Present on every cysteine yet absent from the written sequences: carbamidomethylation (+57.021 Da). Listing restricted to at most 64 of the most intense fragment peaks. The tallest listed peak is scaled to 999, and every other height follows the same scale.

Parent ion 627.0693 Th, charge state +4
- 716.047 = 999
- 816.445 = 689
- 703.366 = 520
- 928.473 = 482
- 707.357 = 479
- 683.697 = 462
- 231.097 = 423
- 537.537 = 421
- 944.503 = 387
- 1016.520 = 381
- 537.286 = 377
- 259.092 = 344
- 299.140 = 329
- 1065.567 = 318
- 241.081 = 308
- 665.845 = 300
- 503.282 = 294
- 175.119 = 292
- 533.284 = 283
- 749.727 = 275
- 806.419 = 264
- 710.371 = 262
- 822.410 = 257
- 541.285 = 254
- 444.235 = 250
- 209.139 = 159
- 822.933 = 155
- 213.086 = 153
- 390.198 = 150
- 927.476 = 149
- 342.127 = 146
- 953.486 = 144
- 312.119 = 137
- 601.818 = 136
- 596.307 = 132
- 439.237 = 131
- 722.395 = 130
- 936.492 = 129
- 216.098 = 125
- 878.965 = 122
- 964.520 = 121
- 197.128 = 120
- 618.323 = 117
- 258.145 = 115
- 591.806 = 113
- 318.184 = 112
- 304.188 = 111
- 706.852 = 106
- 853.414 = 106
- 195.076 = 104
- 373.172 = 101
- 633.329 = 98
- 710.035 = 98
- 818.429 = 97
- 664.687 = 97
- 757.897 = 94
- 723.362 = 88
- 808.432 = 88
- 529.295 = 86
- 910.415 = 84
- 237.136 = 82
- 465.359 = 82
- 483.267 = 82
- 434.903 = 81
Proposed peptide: EETPGQRPVVTETHQLAELNEK (prob. 99%)
PTMs: none; Calculated mass: 2504.2507 Da; Share of listed intensity explained: 56%; Cleavages seen: 12 of 21; Species: Mus musculus
Peak identities:
197.128 internal PV
231.097 a_2
241.081 b_2-H2O
258.145 y_2-H2O
259.092 b_2
342.127 b_3-H2O
373.172 y_3-NH3
390.198 y_3
439.237 internal PGQR
503.282 y_4
537.286 y_19^4+
537.537 y_19^4+ isotope
541.285 y_9^2+
591.806 y_10^2+
664.687 y_17^3+
683.697 y_18^3+
703.366 y_6
706.852 y_12^2+
716.047 y_19^3+
749.727 y_20^3+
816.445 y_7
927.476 y_8-NH3
928.473 b_17-H2O^2+
944.503 y_8
1016.520 y_18-NH3^2+

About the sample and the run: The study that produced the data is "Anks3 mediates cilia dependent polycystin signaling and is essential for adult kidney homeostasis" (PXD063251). The origin of the sample is Mus musculus. Recorded for this sample: strain: Pkd1 flox/flox; Pax8rtTA; TetOCre; material: primary kidney cell culture; extract: anti-Anks3 immunoprecipitate, 75 kDa gel band. The proteins were cleaved with trypsin. Instrument: Q Exactive Plus.